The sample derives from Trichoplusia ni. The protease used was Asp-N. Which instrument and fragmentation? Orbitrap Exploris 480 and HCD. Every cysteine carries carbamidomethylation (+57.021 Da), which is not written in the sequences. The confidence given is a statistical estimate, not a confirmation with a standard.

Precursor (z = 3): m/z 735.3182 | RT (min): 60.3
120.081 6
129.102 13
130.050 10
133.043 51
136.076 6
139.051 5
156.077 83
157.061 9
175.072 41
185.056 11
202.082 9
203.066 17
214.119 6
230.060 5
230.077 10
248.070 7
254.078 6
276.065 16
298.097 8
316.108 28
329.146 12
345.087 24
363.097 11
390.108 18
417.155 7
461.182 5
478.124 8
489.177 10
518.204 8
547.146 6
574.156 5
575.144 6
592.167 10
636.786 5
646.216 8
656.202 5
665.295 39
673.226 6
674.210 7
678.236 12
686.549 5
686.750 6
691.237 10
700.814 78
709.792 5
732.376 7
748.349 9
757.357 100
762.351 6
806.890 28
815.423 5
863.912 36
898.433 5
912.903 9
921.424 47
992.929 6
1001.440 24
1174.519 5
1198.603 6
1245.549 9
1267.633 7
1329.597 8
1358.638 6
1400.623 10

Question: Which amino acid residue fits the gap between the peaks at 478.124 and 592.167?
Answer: A gap of 114.043 fits asparagine (N), residue mass 114.043.

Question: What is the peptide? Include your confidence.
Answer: DSCDNVIAGFRYKCTTCH, probability 99%

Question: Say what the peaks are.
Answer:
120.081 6 imm(F)
129.102 13 unknown
130.050 10 unknown
133.043 51 imm(C(cam))
136.076 6 imm(Y)
139.051 5 unknown
156.077 83 y1
157.061 9 unknown
175.072 41 a2
185.056 11 b2-H2O
202.082 9 int DN-CO
203.066 17 b2
214.119 6 int NV
230.060 5 int SC-H2O
230.077 10 int DN
248.070 7 int SC
254.078 6 unknown
276.065 16 int CD
298.097 8 y2-H2O
316.108 28 y2
329.146 12 int DNV
345.087 24 b3-H2O
363.097 11 b3
390.108 18 int CDN
417.155 7 y3
461.182 5 unknown
478.124 8 b4
489.177 10 int CDNV
518.204 8 y4
547.146 6 unknown
574.156 5 b5-H2O
575.144 6 b5-NH3
592.167 10 b5
636.786 5 y9²⁺
646.216 8 unknown
656.202 5 unknown
665.295 39 y10²⁺
673.226 6 b6-H2O
674.210 7 b6-NH3
678.236 12 y5
686.549 5 unknown
686.750 6 unknown
691.237 10 b6
700.814 78 y11²⁺
709.792 5 unknown
732.376 7 unknown
748.349 9 y12-H2O²⁺
757.357 100 y12²⁺
762.351 6 unknown
806.890 28 y13²⁺
815.423 5 unknown
863.912 36 y14²⁺
898.433 5 unknown
912.903 9 y15-NH3²⁺
921.424 47 y15²⁺
992.929 6 y16-NH3²⁺
1001.440 24 y16²⁺
1174.519 5 unknown
1198.603 6 unknown
1245.549 9 unknown
1267.633 7 unknown
1329.597 8 unknown
1358.638 6 unknown
1400.623 10 y11

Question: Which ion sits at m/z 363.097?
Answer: The m/z 363.097 peak is b3, meaning the first 3 residues (DSC), charge 1+.

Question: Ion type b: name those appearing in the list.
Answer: b2, b3, b4, b5 and b6.

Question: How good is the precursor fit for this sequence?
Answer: From the calculated m/z, 735.3154, an error of +3.8 ppm follows.

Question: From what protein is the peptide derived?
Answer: Sequestosome-1-like isoform X1 (LOC113496361, A0A7E5VT66), residues 127 to 144.